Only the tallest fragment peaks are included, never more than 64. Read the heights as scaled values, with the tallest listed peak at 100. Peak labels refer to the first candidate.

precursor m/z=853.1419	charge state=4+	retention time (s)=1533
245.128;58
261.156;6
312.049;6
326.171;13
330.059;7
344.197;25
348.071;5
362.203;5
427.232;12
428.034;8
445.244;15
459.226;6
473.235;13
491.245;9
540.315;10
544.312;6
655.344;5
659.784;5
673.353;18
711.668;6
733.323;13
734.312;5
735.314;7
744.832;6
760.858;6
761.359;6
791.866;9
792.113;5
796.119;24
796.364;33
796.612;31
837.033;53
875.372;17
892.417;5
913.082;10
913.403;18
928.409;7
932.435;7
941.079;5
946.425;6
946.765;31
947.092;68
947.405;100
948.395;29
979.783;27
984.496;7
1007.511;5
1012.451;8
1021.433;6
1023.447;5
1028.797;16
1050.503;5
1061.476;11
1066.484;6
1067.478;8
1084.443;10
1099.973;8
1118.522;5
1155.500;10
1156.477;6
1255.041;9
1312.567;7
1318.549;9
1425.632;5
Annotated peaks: {"245.128": "internal-PF", "261.156": "y2", "326.171": "b3", "344.197": "y3-H2O", "362.203": "y3", "445.244": "a4", "473.235": "b4", "491.245": "y4", "655.344": "b6-H2O", "659.784": "y11++", "673.353": "b6", "733.323": "y19+++", "735.314": "y6", "744.832": "y13++", "837.033": "y22+++", "875.372": "y23+++", "892.417": "b24+++", "913.082": "y24+++", "946.765": "y25+++", "947.092": "y25+++ M+1", "947.405": "y8", "979.783": "y26+++", "1028.797": "y27+++", "1084.443": "y9", "1155.500": "y10", "1255.041": "y22++", "1312.567": "y23++", "1318.549": "y11"}
Leading candidate: DLPFVTIDPVDARDHDDAVYAHPDEDETNK
ID confidence: high, 99%
Not ruled out: -
Mods: none
Chemical formula: C147H217N39O55
Bond coverage: 16 of 29
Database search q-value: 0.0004
Taxon: Caulobacter vibrioides
Measured neutral mass: 3408.538 Da

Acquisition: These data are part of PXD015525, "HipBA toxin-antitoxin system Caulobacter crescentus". The specimen is from Caulobacter vibrioides NA1000. Recorded for this sample: strain: NA1000; material: cells; genotype: wild type; time: exponential phase; medium: PYE; extract: SCX fraction, IMAC phosphopeptide enrichment. Proteins were digested with trypsin. Recorded with HCD fragmentation (instrument: Q Exactive).